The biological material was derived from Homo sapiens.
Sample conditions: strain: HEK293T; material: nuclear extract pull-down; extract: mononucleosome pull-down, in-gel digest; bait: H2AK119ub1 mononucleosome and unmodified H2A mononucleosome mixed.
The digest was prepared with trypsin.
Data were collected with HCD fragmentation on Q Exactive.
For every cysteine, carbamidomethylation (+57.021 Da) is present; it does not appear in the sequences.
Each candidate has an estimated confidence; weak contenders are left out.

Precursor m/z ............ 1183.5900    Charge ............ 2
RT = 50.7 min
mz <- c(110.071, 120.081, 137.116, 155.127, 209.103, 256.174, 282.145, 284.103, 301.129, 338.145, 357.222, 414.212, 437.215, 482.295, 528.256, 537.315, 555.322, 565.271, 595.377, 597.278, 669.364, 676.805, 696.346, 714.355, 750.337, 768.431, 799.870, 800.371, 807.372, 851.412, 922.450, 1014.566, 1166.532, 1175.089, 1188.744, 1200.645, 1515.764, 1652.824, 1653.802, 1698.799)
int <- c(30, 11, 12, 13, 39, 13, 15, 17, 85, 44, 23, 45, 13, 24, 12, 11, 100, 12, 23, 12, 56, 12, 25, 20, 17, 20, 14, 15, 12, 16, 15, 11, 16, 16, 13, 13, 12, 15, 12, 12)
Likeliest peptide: YHINSVHAEDWFVVNPTTTK(+8)
Probability correct: 99%
Elemental formula: C102[13C]6H156N26[15N]2O32
Monoisotopic mass: 2365.1582 Da
Precursor error: +3.0 ppm
Bond coverage: 15 of 19
Observed mass: 2365.165 Da
Fragment assignments:
y1 155.127
y2 256.174
y3 357.222
y5 555.322
y6 669.364
y7 768.431
y9 1014.566
y10 1200.645
y13 1515.764
y14 1652.824
b2 301.129
b3 414.212
b4 528.256
b6 714.355
b7 851.412
b8 922.450
b11^2 676.805
b12^2 750.337
b13^2 799.870
y1-H2O 137.116
y5-H2O 537.315
b5-H2O 597.278
b6-H2O 696.346
internal HA 209.103
internal HAE 338.145
internal VHAE 437.215
imm(H) 110.071
imm(F) 120.081
b13^2 iso1 800.371